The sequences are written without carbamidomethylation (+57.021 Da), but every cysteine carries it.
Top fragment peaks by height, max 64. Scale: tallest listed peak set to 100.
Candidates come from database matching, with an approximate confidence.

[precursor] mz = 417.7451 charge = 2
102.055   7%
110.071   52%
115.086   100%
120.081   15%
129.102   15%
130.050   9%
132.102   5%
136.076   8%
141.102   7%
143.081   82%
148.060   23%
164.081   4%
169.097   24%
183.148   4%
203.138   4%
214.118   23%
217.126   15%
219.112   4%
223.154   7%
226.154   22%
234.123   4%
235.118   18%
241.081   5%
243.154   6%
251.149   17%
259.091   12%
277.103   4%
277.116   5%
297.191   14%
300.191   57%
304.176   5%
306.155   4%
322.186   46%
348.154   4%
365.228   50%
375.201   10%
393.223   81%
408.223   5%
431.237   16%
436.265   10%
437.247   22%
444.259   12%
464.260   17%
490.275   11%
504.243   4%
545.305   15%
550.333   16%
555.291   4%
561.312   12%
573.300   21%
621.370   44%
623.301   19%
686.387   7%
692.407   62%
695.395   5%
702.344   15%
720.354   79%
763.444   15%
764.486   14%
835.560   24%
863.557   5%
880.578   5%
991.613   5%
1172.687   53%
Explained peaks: 132.102 -> y1 +L, 203.138 -> y2 +A, 300.191 -> y3 +P, 437.247 -> y4 +H, 550.333 -> y5 +L, 621.370 -> y6 +A, 692.407 -> y7 +A, 763.444 -> y8 +A, 143.081 -> b2 +AA, 214.118 -> b3 +A, 115.086 -> a2, 306.155 -> internal-HPA, 322.186 -> internal-ALH, 393.223 -> internal-AALH, 110.071 -> H immonium
Proposed sequence: AAAALHPAL [almost certain, 99%]
Modifications: none; Calculated mass: 833.4759 Da; Mass error: -0.3 ppm; Matched intensity: 48%; Cleavages seen: 8 of 8

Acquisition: The sample: organism: Homo sapiens infected with Mycobacterium bovis BCG; strain: THP-1; material: macrophage-like cells (PMA-differentiated); treatment: infection with BCG-GFP; extract: HLA class I-bound peptides (W6/32 immunoprecipitation); fraction: pooled odd HPLC fractions. These are peptides measured without any protease digest. The experiment used Orbitrap Fusion Lumos as its mass spectrometer.